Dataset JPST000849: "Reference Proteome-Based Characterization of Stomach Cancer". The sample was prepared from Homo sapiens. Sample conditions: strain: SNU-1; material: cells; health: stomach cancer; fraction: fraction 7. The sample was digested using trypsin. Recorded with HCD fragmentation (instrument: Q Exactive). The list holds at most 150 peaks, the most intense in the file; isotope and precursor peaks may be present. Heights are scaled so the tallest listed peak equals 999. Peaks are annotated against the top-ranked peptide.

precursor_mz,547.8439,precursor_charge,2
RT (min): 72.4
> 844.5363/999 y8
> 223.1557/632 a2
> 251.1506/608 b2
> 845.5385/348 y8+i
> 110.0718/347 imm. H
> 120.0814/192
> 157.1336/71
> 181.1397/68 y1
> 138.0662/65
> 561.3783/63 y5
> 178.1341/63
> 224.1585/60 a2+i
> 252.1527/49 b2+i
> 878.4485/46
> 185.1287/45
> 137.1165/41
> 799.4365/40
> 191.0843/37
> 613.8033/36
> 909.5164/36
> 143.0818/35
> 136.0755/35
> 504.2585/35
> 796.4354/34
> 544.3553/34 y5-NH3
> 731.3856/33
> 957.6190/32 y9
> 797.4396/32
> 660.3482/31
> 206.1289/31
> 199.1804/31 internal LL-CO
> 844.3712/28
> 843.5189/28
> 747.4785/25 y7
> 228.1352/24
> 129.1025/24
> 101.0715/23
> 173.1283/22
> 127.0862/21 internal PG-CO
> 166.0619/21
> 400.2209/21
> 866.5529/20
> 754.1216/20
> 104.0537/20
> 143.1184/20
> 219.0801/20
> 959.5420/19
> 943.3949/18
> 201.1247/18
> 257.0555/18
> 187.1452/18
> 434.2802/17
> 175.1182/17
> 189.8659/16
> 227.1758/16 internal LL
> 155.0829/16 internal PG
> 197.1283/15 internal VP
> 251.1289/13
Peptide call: HLPSVPGLLR[Label:13C(6)]
Est. probability: 98%
Modified residues: a heavy SILAC label on R10
Formula: C44[13C]6H85N15O12
Theoretical neutral mass: 1093.6703 Da
Share of listed intensity explained: 71%
Protein match: Amine oxidase [flavin-containing] B (MAOB, P27338)
Organism: Homo sapiens
Neutral mass: 1093.673 Da
Stretches of unproven order: S4-V5, P6-L9